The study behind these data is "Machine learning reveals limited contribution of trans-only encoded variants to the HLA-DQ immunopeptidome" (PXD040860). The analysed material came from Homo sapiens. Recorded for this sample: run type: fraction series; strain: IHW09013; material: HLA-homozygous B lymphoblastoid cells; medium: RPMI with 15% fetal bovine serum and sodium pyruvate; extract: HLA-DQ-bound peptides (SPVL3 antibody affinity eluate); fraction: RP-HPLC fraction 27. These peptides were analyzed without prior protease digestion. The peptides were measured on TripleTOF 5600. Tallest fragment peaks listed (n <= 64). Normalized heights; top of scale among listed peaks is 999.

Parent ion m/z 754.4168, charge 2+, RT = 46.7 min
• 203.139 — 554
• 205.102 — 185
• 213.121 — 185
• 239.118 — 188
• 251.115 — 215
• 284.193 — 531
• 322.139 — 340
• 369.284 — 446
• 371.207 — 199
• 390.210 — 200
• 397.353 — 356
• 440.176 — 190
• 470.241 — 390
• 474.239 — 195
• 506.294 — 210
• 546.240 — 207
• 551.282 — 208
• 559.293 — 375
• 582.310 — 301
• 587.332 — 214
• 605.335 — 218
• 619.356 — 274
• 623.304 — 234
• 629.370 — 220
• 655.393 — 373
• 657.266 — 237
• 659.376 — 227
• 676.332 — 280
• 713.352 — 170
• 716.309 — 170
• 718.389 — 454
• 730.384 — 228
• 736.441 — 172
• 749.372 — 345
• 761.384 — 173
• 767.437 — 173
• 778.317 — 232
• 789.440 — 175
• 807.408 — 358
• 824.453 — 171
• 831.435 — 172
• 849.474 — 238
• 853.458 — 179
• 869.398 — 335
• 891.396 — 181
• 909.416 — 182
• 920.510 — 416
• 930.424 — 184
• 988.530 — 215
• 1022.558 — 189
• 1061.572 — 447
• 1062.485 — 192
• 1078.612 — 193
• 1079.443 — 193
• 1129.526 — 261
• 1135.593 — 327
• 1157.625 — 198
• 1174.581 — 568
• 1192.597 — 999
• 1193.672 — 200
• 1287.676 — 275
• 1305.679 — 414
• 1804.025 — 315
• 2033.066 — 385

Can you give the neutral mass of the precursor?
The value is 1506.819 Da, the product of (m/z − 1.00728) and 2.

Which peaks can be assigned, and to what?
203.139	y2 +AL
659.376	y7
284.193	b3 +ILG
718.389	b7
849.474	b8 +M
920.510	b9 +A
1135.593	b11 +NT
1192.597	b12 +G
1305.679	b13 +I
629.370	b6-18
831.435	b8-18
1174.581	b12-18
1287.676	b13-18
322.139	internal-SYA

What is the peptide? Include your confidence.
- ILGLSYAMANTGIAL (0.99)

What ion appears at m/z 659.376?
Assignment for m/z 659.376: y7, i.e. the last 7 residues (ANTGIAL), charge 1+.

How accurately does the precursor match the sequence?
Computed m/z 754.4131, giving +4.9 ppm error.

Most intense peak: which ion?
The peak at m/z 1192.597 comes from b12, that is, the first 12 residues (ILGLSYAMANTG), charge 1+.

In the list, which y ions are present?
y2 and y7.